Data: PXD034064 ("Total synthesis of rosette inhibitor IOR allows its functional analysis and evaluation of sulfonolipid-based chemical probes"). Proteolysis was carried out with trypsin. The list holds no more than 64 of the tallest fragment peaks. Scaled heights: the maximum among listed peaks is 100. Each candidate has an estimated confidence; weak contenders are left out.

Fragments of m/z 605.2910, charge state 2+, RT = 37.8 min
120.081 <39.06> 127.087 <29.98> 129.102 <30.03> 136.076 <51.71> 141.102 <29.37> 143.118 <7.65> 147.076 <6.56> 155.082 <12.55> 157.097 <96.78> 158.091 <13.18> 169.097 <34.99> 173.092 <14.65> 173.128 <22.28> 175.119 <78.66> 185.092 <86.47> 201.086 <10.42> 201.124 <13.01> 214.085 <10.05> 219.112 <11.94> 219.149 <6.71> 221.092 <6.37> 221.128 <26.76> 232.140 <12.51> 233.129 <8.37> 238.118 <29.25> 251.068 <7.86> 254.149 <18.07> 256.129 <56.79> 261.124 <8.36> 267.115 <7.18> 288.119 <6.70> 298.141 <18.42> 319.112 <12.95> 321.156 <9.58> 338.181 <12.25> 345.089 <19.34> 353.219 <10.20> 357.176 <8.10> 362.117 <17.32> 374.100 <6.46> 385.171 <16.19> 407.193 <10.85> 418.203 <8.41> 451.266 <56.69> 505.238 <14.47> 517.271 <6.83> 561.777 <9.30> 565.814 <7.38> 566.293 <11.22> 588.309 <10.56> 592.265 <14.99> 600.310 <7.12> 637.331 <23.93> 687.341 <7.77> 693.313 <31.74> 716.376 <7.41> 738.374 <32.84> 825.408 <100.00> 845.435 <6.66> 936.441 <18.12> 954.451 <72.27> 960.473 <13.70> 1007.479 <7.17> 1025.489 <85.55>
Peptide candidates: {"SPAESTADLYR": 0.99}
PTMs: none
Elemental formula: C51H80N14O20
Precursor mass error: +0.1 ppm
Precursor neutral mass: 1208.567 Da
Annotation: {"175.12": "y1", "338.18": "y2", "451.27": "y3", "566.29": "y4", "637.33": "y5", "738.37": "y6", "825.41": "y7", "954.45": "y8", "1025.49": "y9", "561.78": "y10^2", "185.09": "b2", "256.13": "b3", "385.17": "b4", "158.09": "y1-NH3", "321.16": "y2-NH3", "936.44": "y8-H2O", "1007.48": "y9-H2O", "238.12": "b3-H2O", "157.10": "a2", "357.18": "a4", "141.10": "int(PA-CO)", "155.08": "int(TA-H2O)", "169.10": "int(PA)", "173.09": "int(TA)", "201.09": "int(AE)", "288.12": "int(AES)", "298.14": "int(PAE)", "136.08": "imm Y"}